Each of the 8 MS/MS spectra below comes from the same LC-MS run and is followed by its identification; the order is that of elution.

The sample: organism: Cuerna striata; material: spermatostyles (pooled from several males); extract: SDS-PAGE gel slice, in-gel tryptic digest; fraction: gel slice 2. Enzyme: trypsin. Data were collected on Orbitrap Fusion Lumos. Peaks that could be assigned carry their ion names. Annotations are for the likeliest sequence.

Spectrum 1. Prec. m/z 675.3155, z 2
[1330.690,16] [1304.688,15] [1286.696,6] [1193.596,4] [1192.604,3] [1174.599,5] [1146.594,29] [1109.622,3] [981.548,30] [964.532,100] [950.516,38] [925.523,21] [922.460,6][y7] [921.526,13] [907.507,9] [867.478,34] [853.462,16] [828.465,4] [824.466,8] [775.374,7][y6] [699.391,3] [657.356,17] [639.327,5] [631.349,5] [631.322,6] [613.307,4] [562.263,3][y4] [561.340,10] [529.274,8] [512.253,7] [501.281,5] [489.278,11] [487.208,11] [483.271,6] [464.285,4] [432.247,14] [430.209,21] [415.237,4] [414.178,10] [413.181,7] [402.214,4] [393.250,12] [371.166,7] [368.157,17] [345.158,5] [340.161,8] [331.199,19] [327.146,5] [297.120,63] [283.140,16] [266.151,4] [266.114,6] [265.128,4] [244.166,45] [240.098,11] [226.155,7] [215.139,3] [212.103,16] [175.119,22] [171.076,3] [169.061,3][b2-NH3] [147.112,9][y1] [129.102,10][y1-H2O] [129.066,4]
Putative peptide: GQNQFVNHYDK
Confidence in the match: 90%
Next best: -
Modifications: none
Chemical formula: C59H84N18O19

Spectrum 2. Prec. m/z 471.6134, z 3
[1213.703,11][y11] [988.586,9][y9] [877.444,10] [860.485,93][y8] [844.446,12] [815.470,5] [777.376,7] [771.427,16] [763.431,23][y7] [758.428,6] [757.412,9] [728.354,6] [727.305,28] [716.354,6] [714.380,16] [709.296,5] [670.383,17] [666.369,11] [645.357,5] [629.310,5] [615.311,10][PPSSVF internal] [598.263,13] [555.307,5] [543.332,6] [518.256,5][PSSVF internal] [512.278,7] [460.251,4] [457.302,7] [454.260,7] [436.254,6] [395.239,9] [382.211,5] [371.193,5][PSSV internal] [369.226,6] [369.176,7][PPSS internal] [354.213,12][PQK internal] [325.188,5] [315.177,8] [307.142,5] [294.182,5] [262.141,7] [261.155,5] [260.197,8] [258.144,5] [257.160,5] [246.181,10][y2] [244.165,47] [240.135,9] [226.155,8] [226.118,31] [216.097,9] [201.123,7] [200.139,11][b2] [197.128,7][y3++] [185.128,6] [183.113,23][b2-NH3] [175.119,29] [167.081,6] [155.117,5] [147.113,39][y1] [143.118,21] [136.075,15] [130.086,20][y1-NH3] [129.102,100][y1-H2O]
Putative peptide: KAPQKPPSSVFVK
Confidence in the match: 99%
Next best: -
Modifications: none
Chemical formula: C66H109N17O17
Protein match: Contactin (g.39314, A0A1B6ENC1)

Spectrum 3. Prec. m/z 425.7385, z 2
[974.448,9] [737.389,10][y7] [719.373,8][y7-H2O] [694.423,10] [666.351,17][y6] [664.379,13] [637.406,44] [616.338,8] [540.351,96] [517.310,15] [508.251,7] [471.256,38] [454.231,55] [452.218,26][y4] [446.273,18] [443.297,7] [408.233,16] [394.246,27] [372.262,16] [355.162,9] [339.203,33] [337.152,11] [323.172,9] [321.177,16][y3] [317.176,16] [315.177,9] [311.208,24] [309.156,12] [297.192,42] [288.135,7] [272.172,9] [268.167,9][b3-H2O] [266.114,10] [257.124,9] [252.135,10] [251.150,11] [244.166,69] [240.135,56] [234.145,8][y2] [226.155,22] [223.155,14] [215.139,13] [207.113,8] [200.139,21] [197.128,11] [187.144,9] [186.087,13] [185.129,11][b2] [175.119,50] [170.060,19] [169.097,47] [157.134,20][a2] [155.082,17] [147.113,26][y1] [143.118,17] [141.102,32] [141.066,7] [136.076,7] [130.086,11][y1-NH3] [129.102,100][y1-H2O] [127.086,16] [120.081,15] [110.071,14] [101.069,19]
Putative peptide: LATIMSSK
Confidence in the match: 90%
Next best: -
Modifications: none
Chemical formula: C36H67N9O12S

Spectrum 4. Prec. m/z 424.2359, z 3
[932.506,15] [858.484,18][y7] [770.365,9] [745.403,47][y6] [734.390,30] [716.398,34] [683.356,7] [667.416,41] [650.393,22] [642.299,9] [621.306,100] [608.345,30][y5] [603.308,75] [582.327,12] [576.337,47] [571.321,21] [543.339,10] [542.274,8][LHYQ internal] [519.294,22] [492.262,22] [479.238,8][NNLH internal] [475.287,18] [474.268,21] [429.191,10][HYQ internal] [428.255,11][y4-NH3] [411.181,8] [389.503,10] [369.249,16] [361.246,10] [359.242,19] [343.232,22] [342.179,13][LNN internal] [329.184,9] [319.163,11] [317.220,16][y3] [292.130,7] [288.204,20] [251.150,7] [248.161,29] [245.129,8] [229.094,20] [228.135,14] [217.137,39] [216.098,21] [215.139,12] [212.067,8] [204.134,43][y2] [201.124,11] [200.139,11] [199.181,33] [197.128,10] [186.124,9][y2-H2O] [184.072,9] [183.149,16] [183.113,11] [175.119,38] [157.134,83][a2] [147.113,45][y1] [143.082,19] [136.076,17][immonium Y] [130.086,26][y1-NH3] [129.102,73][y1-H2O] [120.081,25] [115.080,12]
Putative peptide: ALNNLHYQLGK
Confidence in the match: 99%
Next best: -
Modifications: none
Chemical formula: C57H91N17O16

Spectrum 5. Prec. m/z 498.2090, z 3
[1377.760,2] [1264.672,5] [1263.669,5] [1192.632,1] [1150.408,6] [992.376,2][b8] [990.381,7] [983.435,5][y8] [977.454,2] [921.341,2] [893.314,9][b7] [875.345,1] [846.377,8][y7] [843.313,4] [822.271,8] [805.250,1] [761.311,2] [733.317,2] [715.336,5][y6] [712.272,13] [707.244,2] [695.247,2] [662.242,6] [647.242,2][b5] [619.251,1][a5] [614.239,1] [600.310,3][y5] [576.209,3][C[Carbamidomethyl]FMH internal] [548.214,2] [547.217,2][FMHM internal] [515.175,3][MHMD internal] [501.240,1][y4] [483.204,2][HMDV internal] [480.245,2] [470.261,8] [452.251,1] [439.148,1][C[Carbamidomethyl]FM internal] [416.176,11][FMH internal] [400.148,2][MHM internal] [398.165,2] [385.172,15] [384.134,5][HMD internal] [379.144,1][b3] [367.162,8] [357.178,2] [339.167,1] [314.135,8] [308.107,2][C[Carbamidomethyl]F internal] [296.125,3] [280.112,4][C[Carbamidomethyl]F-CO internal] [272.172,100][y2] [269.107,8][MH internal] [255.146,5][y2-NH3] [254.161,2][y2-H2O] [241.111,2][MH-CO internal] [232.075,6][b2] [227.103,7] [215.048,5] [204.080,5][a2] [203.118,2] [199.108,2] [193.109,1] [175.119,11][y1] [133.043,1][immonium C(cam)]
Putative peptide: AC[Carbamidomethyl]FMHMDVNDPR
Confidence in the match: 99%
Next best: -
Modifications: carbamidomethylation on C2
Chemical formula: C61H93N19O19S3

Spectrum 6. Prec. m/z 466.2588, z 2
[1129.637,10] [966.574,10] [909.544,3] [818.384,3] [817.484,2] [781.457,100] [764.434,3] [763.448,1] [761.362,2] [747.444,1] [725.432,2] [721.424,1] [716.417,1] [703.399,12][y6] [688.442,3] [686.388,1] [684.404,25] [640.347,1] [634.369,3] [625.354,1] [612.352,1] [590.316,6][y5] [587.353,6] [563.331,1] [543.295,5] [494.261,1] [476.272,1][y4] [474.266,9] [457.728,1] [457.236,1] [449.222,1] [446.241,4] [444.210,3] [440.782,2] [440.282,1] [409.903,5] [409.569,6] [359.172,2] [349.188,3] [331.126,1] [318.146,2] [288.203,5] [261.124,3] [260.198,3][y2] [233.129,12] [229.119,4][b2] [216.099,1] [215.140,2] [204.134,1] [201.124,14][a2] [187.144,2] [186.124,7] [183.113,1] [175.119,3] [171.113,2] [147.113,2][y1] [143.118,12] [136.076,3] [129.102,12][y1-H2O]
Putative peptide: DLLNTDIK
Confidence in the match: 90%
Next best: -
Modifications: none
Chemical formula: C40H70N10O15
Probable co-eluting peptide: GIPYGKPPLGELR, 3+, precursor 466.27. Ions: 171.113 b2, 175.119 y1, 288.203 y2, 474.266 y4, 587.353 y5, 684.404 y6, 781.457 y7, 966.574 y9, 1129.637 y10

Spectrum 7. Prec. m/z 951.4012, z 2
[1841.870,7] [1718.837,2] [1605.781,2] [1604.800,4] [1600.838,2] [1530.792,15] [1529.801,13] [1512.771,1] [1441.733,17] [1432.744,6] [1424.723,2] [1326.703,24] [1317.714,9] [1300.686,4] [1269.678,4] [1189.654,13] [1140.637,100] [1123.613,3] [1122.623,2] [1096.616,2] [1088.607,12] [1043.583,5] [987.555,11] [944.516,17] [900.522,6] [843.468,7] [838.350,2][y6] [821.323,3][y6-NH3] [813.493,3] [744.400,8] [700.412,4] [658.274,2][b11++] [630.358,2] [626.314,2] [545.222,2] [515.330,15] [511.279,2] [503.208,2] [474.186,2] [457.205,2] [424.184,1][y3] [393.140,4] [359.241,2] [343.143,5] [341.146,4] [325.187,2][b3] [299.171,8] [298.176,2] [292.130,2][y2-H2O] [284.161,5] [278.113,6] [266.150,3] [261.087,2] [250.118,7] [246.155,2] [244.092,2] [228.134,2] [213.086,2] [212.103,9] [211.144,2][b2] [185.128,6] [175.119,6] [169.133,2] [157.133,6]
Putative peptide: IPNMMANEYHNYNQY
Confidence in the match: 90%
Next best: -
Modifications: none
Chemical formula: C83H116N22O26S2
Protein match: Uncharacterized protein (g.18630, A0A1B6FTU5)
Probable co-eluting peptide: AINYDGEPVTVNDQVIR, 2+, precursor 951.98. Ions: 175.119 y1, 185.128 b2, 299.171 b3, 515.330 y4, 630.358 y5, 744.400 y6, 843.468 y7, 944.516 y8, 1043.583 y9, 1140.637 y10, 1269.678 y11, 1326.703 y12, 1441.733 y13, 1604.800 y14, 1718.837 y15

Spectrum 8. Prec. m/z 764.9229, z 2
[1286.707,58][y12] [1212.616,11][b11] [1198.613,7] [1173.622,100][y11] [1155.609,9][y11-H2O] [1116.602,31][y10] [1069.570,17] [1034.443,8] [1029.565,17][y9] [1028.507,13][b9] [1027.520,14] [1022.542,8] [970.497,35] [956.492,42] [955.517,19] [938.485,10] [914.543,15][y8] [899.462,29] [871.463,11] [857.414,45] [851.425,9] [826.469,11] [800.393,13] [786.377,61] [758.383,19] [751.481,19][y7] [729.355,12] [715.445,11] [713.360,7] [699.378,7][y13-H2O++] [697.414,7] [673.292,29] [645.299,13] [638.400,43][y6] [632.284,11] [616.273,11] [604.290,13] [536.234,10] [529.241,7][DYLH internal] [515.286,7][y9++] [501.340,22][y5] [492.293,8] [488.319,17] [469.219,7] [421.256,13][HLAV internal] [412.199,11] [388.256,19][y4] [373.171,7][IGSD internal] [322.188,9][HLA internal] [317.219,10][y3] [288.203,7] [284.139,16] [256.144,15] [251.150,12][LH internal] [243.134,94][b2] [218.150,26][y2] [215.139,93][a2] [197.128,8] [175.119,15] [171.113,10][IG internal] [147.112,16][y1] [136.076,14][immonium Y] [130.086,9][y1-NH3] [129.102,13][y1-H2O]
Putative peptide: LEIGSDYLHLAVAK
Confidence in the match: 99%
Next best: -
Modifications: none
Chemical formula: C70H113N17O21
Protein match: Thioredoxin domain-containing protein (g.19013, A0A1B6F5V9)